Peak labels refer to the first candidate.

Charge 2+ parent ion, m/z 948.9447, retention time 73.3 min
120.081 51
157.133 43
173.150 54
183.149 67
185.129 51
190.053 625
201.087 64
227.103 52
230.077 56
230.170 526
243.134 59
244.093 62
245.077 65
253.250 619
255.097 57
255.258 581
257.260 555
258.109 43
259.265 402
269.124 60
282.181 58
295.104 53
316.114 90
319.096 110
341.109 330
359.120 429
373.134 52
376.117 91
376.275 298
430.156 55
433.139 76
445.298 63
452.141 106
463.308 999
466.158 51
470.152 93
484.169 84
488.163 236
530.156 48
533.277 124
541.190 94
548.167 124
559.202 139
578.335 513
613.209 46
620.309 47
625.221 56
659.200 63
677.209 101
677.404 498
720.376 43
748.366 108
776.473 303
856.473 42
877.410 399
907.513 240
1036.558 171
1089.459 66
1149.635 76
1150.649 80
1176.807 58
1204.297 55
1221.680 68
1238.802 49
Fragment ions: 376.275 y_1; 463.308 y_2; 578.335 y_3; 677.404 y_4; 776.473 y_5; 907.513 y_6; 1036.558 y_7; 1149.635 y_8; 190.053 b_1; 319.096 b_2; 376.117 b_3; 433.139 b_4; 548.167 b_5; 677.209 b_6; 445.298 y_2-H2O; 255.097 b_2-CH4SO; 484.169 b_5-CH4SO; 530.156 b_5-H2O; 613.209 b_6-CH4SO; 659.200 b_6-H2O; 157.133 int. AL-CO; 185.129 int. AL; 201.087 int. EA; 230.077 int. GGD; 243.134 int. LE; 244.093 int. EGG; 245.077 int. DE; 316.114 int. DEA; 359.120 int. EGGD; 373.134 int. GDEA; 230.170 whole tag
Likeliest peptide: (+42.01)-M(+15.99)EGGDEALEMVVDSK(+229.16) [secure]
Molecular formula: C75[13C]4H130N17[15N]O31S2 | Theoretical neutral mass: 1895.8695 Da | Mass error: +2.8 ppm | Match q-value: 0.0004 | Observed mass: 1895.875 Da | Residues the ladder does not order: none

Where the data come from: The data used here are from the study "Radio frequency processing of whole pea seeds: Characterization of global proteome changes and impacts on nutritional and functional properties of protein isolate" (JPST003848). organism=Lathyrus oleraceus subsp. oleraceus. Experimental condition: material: seed protein isolate. The protease here was trypsin. Measured on Q Exactive.